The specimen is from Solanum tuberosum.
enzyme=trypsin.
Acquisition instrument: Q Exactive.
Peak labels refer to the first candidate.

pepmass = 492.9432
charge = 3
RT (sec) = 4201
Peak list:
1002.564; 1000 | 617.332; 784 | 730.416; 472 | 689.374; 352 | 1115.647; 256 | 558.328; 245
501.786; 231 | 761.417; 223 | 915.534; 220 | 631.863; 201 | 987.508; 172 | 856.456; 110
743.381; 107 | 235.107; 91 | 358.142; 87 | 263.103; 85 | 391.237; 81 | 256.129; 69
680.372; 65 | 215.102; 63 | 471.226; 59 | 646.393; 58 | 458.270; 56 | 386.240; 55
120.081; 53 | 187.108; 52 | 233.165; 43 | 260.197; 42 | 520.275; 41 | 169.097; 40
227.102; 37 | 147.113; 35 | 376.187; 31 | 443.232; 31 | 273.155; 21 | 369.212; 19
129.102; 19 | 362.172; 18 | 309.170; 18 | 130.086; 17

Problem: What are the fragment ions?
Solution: y1 = 147.11; y2 = 260.20; y3 = 391.24; y4 = 520.28; y5 = 617.33; y5²⁺ = 309.17; y6 = 730.42; y7 = 915.53; y7²⁺ = 458.27; y8 = 1002.56; y8²⁺ = 501.79; y9 = 1115.65; y9²⁺ = 558.33; y10²⁺ = 631.86; y11²⁺ = 689.37; b2 = 215.10; b3 = 362.17; y1-H2O = 129.10; y1-NH3 = 130.09; y11-H2O²⁺ = 680.37; a2 = 187.11; int(PE) = 227.10; int(DF-CO) = 235.11; int(DF) = 263.10; int(SK[Carbamidomethyl]) = 273.16; int(PEM) = 358.14; int(DFL) = 376.19; int(LSK[Carbamidomethyl]) = 386.24; int(LPEM) = 471.23; imm(F) = 120.08

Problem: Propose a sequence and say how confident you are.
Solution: VDFLSK[Carbamidomethyl]LPEMLK
Assignment confidence: 0.90
Close rivals: none found

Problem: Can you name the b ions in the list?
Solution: b2 and b3.

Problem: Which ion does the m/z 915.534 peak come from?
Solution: Peak m/z 915.534 -> y7: the last 7 residues (KLPEMLK), charge 1+.